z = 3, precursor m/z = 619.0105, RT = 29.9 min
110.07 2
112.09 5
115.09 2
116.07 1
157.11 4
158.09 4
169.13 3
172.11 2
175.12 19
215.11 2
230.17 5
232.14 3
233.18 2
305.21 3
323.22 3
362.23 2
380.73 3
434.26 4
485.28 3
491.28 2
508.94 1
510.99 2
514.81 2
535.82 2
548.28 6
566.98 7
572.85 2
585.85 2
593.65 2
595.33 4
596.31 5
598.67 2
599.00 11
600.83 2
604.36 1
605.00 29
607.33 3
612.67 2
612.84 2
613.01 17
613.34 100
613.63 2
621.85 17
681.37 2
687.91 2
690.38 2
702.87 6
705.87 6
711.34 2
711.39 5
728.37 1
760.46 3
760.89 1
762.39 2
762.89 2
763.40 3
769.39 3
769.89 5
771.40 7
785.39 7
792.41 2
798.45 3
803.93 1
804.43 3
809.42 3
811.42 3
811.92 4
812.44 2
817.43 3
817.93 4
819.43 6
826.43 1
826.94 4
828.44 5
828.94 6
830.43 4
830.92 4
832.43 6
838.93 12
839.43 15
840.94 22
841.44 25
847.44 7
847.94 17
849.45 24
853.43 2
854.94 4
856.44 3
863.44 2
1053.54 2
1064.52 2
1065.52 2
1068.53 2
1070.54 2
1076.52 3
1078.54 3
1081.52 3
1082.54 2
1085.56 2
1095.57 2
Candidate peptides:
1. (+304.21)-EGLRGPRGDQGPVGR (prob. 0.99)
Modifications: a TMTpro tag on the N-terminus
Formula: C71[13C]7H132N26[15N]2O24
Theoretical neutral mass: 1854.0145 Da
Bond coverage: 10 of 14
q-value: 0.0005
From protein: Collagen alpha-2(I) chain (COL1A2, P08123)
Residues: 816-830
Taxon: Homo sapiens
Assignments:
y1	175.12
y2	232.14
y5	485.28
y6	613.34
y7	728.37
y8	785.39
y11	1095.57
y11²⁺	548.28
y14²⁺	711.39
b1	434.26
b2	491.28
b3	604.36
b4	760.46
b4²⁺	380.73
b7²⁺	535.82
b9²⁺	621.85
b13²⁺	812.44
y1-H2O	157.11
y1-NH3	158.09
y2-NH3	215.11
y6-NH3	596.31
y7-NH3	711.34
y11-NH3	1078.54
y14-NH3²⁺	702.87
b9-H2O²⁺	612.84
b11-NH3²⁺	705.87
b13-NH3²⁺	803.93
parent-H2O³⁺	613.01
immonium R-NH3	112.09
cleaved tag	305.21
b13-NH3²⁺ 13C	804.43

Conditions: Sample from Homo sapiens. Digest: trypsin. Spectra were recorded on Orbitrap Exploris 480 using HCD fragmentation.